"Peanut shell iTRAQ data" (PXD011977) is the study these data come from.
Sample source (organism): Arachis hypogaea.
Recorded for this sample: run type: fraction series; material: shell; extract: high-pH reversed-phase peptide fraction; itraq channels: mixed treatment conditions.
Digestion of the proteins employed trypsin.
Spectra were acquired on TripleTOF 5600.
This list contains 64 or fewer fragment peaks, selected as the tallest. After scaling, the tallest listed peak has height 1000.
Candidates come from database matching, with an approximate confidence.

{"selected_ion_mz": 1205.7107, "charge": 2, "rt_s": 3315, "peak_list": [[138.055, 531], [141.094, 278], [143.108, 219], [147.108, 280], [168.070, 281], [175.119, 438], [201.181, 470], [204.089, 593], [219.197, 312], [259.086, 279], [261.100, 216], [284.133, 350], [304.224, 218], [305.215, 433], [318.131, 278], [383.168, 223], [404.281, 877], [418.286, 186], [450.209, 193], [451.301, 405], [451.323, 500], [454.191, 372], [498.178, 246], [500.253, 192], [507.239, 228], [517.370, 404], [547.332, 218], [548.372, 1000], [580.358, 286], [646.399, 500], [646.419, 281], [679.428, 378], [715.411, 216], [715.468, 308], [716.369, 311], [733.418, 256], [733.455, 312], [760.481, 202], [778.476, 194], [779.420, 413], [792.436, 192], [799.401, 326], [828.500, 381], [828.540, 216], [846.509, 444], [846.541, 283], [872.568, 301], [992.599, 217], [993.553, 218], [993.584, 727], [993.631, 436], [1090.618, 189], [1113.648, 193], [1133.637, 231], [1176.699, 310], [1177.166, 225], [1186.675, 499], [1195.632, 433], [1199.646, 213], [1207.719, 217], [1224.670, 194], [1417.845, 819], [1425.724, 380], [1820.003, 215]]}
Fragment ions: y1 +K(itraq8) 451.32, y2 +E 580.36, y3 +V 679.43, b1 +(itraq8)-V 404.28, b2 +L 517.37, b3 +E 646.40, b5 +SI 846.51, b6 +F 993.58, b10 1417.85, y4-18 760.48, y7-18 1090.62, b5-18 828.50
Hits:
1. (itraq8)-VLESIFPIVDQSVVEK(itraq8) (0.99)
PTMs: an iTRAQ 8-plex tag on the N-terminus and an iTRAQ 8-plex tag on K16; Elemental formula: C97[13C]14H184N24[15N]2O32; Monoisotopic mass: 2409.3980 Da; Precursor neutral mass: 2409.407 Da; Order not shown by the fragments: S4-I5, P7-D10, Q11-V13